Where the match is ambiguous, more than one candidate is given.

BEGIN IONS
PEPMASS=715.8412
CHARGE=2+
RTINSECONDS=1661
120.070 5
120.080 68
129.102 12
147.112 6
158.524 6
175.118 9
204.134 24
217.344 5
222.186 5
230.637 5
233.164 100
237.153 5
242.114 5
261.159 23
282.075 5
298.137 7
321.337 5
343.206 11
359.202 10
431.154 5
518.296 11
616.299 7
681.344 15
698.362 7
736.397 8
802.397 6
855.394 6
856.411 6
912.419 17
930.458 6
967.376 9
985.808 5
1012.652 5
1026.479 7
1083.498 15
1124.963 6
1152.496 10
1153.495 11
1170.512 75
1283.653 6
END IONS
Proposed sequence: FISGNGC[Propionamide]YSNIGK (90%)
Precursor mass error: +1.3 ppm
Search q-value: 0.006
From protein: Zinc metalloproteinase nas-34 (hch-1, Q21059)
Residues: 185-197
Neutral mass: 1429.668 Da
Annotated peaks: 120.08 [F immonium]; 129.10 [y1-H2O]; 147.11 [y1]; 204.13 [y2]; 233.16 [a2]; 261.16 [b2]; 518.30 [y5]; 681.34 [y6]; 855.39 [y7]; 912.42 [y8]; 1026.48 [y9]; 1083.50 [y10]; 1152.50 [y11-H2O]; 1153.50 [y11-NH3]; 1170.51 [y11]

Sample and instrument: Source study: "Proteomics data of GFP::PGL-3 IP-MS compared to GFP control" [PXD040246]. The sample comes from Caenorhabditis elegans. Sample details: material: embryos; treatment: heat stress (26 °C); extract: GFP-Trap immunoprecipitation. Digestion of the proteins employed trypsin. Spectra were recorded on Orbitrap Exploris 480 using HCD fragmentation.